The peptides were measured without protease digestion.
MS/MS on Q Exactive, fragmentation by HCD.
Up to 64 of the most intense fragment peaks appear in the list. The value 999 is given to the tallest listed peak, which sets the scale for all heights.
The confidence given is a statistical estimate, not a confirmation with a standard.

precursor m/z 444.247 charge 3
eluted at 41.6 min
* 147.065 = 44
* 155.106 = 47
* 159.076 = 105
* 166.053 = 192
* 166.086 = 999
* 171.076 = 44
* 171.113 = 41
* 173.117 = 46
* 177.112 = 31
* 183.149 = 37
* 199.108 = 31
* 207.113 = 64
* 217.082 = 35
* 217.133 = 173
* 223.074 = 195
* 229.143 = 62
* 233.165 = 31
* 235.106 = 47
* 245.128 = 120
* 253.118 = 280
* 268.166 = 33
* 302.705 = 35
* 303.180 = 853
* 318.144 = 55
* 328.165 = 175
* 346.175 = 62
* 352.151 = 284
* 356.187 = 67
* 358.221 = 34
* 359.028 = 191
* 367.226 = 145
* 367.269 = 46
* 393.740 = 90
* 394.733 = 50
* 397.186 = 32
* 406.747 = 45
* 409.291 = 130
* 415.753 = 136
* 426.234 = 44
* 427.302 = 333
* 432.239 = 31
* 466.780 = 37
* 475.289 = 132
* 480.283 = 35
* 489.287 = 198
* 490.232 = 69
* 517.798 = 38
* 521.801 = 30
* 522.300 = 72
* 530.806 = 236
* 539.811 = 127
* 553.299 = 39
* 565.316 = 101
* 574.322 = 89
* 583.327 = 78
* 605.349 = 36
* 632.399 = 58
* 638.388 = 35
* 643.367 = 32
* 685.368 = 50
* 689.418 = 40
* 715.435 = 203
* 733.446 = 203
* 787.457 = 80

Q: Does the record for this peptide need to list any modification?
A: No.

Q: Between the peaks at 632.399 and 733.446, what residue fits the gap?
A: The gap amounts to 101.047; the matching residue is threonine (T) at residue mass 101.048.

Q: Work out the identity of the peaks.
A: y(1) = 166.086 | y(2) = 253.118 | b(5) = 632.399 | b(6) = 733.446 | b(6)++ = 367.226 | b(7)++ = 415.753 | b(8)++ = 489.287 | b(9)++ = 539.811 | b(10)++ = 583.327 | y(2)-H2O = 235.106 | b(6)-H2O = 715.435 | b(6)-H2O++ = 358.221 | b(7)-H2O++ = 406.747 | b(8)-H2O++ = 480.283 | b(9)-H2O++ = 530.806 | b(10)-H2O++ = 574.322 | internal-TPF-H2O = 328.165 | internal-TPF = 346.175 | internal-PRHIT = 605.349

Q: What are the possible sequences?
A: KPRHITPFTSF
ID confidence: firm, 99%

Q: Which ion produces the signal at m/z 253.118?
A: The annotation at m/z 253.118 is y(2), which stands for the last 2 residues (SF), charge 1+.

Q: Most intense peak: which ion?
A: The peak at m/z 166.086 is assigned to y(1), which represents the last residue (F), charge 1+.

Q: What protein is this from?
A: Serine/threonine-protein kinase mTOR (MTOR, P42345), residues 309 to 319.

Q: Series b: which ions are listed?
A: b5, b6, b7, b8, b9 and b10.